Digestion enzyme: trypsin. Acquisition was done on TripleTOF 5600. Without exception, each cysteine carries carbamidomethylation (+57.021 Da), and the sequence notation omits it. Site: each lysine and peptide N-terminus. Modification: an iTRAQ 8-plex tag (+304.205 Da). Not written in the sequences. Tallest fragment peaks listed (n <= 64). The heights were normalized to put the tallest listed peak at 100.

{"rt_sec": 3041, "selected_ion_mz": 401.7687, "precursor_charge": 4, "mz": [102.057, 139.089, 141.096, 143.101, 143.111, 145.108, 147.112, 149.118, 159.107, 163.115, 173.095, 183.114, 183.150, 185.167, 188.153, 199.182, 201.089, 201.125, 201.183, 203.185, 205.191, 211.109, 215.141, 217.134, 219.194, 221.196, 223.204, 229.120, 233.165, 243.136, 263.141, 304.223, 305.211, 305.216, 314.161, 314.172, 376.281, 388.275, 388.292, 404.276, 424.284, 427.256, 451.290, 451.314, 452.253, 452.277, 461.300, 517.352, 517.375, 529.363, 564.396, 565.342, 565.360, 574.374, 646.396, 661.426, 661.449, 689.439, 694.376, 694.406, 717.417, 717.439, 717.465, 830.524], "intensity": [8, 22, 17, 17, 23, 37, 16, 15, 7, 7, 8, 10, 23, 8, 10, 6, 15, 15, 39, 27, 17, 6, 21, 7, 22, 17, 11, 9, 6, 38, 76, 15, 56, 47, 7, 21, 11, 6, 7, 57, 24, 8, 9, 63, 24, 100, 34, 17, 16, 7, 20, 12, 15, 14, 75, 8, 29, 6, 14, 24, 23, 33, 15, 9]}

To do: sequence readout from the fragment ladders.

For precursor m/z 401.7687 and charge 4+: neutral mass 1603.046 Da.

From a start of water plus a proton (19.018), the y ions read from the C-terminal end:
y1 451.314: +432.296 = K(+304.21)
y2 564.396: +113.082 = L/I
y3 661.449: +97.053 = P
Beyond the last y ion, up to the whole peptide (MH+): 942.60 = an unread stretch

Starting from a proton (1.007), the b series reads from the N-terminus:
b1 404.276: +403.269 = V with the terminal +304.21
b3 646.396: +242.120 = possibly E + L/I, or N + Q
b4 717.439: +71.043 = A
b5 830.524: +113.085 = L/I

From b 830.524, y 661.449 and the neutral mass: 113.09 = L/I

Partial sequence: V[gap 242.120]ALLPLK. Leu and Ile weigh the same, so both are written L.

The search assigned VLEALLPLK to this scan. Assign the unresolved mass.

242.120 Da is LE, whose residues add up to 242.127.
Peptide mass: 1603.053 Da (calculated).

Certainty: 0.99
Explained peaks: 451.314 (y1) | 564.396 (y2) | 661.449 (y3) | 404.276 (b1) | 646.396 (b3) | 717.439 (b4) | 830.524 (b5) | 376.281 (a1) | 689.439 (a4) | 305.211 (whole tag)